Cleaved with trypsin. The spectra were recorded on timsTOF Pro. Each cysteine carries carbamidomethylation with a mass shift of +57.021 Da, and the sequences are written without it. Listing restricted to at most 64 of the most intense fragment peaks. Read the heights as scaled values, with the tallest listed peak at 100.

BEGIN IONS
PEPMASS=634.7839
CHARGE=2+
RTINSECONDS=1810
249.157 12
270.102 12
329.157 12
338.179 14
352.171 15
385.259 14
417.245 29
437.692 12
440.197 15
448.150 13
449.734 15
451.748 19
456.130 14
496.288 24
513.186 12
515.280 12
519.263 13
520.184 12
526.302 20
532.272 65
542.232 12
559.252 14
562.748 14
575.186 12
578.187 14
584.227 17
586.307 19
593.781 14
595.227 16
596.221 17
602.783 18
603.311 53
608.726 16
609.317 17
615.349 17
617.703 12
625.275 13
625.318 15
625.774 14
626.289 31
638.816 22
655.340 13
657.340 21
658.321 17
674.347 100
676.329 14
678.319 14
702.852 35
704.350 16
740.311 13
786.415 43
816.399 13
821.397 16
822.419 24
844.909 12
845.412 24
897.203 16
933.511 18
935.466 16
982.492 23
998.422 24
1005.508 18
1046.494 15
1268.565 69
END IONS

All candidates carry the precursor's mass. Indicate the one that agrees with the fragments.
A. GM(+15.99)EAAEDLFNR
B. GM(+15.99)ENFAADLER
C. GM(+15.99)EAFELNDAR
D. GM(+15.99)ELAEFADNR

Which one? B, GM(+15.99)ENFAADLER.

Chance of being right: 0.99
Fragment annotation: 417.245 is y3; 448.150 is b4; 532.272 is y4; 578.187 is b5-NH3; 602.783 is precursor-CH4SO(2+); 603.311 is y5; 625.774 is precursor-H2O(2+); 674.347 is y6; 935.466 is y8; 1046.494 is y9-H2O; 1268.565 is precursor